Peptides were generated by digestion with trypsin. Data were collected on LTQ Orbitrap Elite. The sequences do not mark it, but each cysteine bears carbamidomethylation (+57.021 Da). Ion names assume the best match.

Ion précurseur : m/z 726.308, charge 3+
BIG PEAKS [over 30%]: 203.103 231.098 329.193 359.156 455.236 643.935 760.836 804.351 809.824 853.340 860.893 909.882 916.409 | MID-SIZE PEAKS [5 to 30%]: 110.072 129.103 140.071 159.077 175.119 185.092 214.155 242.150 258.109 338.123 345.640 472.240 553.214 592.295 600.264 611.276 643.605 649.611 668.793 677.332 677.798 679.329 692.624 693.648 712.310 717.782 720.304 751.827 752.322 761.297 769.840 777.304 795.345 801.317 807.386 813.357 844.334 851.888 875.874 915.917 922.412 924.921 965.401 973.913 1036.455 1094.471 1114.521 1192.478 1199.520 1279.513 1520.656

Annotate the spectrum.
110.072 is imm H | 175.119 is y1 | 185.092 is internal-SP | 203.103 is a2 | 214.155 is internal-QL-CO | 231.098 is b2 | 242.150 is internal-QL | 258.109 is internal-EQ | 329.193 is y3 | 345.640 is y6++ | 359.156 is b3 | 455.236 is y5-H3PO4 | 472.240 is b4 | 553.214 is y5 | 592.295 is y6-H3PO4 | 600.264 is y11-H3PO4++ | 649.611 is y17+++ | 668.793 is y12-H3PO4++ | 679.329 is y7-H3PO4 | 692.624 is y18+++ | 693.648 is prec-H3PO4+++ | 712.310 is y13-H3PO4++ | 717.782 is y12++ | 720.304 is prec-H2O+++ | 760.836 is y14-H3PO4++ | 761.297 is y13++ | 777.304 is y7 | 801.317 is y14-NH3++ | 807.386 is y8-H3PO4 | 809.824 is y14++ | 844.334 is y15-H2O++ | 853.340 is y15++ | 860.893 is y16-H3PO4++ | 875.874 is b16-H3PO4++ | 909.882 is y16++ | 922.412 is y9-H3PO4 | 924.921 is y17-H3PO4++ | 965.401 is y17-NH3++ | 973.913 is y17++ | 1036.455 is y10-H3PO4 | 1199.520 is y11-H3PO4 | 1520.656 is y14-H3PO4

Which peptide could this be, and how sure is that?
TEQLSPSHYNDQSHGS[+79.9663]PGR
Probability: 99%
Other candidates: n/a